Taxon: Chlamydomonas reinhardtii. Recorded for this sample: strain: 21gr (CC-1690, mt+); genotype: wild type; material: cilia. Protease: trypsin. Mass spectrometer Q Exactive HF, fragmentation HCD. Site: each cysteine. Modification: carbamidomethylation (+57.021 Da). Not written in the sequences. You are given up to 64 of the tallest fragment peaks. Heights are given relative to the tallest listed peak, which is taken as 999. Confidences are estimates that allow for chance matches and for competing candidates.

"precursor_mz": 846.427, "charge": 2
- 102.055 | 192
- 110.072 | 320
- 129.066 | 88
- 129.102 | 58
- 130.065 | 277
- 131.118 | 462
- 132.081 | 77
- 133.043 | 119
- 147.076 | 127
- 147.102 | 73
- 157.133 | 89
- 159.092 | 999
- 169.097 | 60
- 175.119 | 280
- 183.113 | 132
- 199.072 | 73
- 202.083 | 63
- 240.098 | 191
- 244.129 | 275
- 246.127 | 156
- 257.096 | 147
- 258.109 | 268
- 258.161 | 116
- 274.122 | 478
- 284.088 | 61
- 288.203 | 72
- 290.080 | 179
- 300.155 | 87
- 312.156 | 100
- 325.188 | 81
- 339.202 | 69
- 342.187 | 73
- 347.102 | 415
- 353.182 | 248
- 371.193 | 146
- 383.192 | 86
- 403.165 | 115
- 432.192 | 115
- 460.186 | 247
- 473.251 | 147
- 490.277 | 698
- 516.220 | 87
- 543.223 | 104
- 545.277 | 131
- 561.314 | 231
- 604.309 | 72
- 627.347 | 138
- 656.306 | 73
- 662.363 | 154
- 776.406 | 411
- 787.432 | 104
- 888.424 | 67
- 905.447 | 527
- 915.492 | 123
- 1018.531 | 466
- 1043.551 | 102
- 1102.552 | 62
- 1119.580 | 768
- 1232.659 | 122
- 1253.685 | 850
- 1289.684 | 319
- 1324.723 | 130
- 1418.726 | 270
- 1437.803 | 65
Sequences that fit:
  LCEGLTLENTAPAFR | 0.99
Backbone bonds with an ion: 11 of 14
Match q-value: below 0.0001
Protein: Dynein axonemal heavy chain 7 (CHLRE_05g244250v5, A0A2K3DSC5)
Precursor neutral mass: 1690.839 Da
Residues whose order the peaks leave open: L1-C2, P12-F14
Annotated peaks: 1119.58 y10, 490.28 y4, 905.45 y8, 274.12 b2, 1018.53 y9, 347.10 int(CEG), 776.41 y7, 1289.68 y12, 175.12 y1, 1418.73 y13, 460.19 b4, 561.31 y5, 102.06 Imm-E, 290.08 int(CE), 246.13 a2, 662.36 y6, 473.25 y4-17, 1232.66 y11, 133.04 Imm-C(cam), 432.19 a4, 403.17 b3, 300.16 int(EGL), 656.31 b6-18, 888.42 y8-17, 1102.55 y10-17, 169.10 int(AP)